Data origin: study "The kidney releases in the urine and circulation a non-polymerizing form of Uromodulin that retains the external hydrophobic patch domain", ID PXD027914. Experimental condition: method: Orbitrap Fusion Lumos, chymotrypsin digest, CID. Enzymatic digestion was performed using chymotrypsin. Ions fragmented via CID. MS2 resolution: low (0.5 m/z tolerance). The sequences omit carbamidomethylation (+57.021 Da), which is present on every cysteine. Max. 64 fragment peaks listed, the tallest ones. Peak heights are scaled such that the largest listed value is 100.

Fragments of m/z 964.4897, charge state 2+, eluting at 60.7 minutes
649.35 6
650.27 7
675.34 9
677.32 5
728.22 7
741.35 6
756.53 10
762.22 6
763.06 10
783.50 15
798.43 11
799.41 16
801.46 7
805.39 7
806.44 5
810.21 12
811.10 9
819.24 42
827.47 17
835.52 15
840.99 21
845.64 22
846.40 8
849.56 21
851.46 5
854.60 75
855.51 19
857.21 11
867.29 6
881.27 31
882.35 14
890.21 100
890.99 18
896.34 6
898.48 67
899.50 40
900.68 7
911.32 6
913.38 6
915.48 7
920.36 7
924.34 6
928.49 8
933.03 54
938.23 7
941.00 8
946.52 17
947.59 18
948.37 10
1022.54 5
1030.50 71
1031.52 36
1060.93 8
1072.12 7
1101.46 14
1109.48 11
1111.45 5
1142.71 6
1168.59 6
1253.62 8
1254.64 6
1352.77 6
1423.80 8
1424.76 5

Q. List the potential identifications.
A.
  VGEVGARSAAPGGGSVAAAAAAM [99%]

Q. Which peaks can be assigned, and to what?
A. y8 (675.34), a8 (728.22), b8 (756.53), y9 (762.22), b19^2+ (783.50), a9 (799.41), y10-H2O (801.46), b9-NH3 (810.21), y10 (819.24), b9 (827.47), b21^2+ (854.60), b22^2+ (890.21), b10 (898.48), b10 iso1 (899.50), y13 (1030.50), y13 iso1 (1031.52), y14 (1101.46), b13 (1109.48), b15 (1253.62), b15 iso1 (1254.64), b16 (1352.77), b17 (1423.80), b17 iso1 (1424.76)

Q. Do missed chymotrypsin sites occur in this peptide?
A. None.

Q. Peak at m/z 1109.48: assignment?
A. The ion observed at m/z 1109.48 is b13. It represents the first 13 residues (VGEVGARSAAPGG), charge 1+.

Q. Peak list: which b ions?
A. b8, b9, b10, b13, b15, b16, b17, b19, b21 and b22.

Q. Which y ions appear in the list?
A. y8, y9, y10, y13 and y14.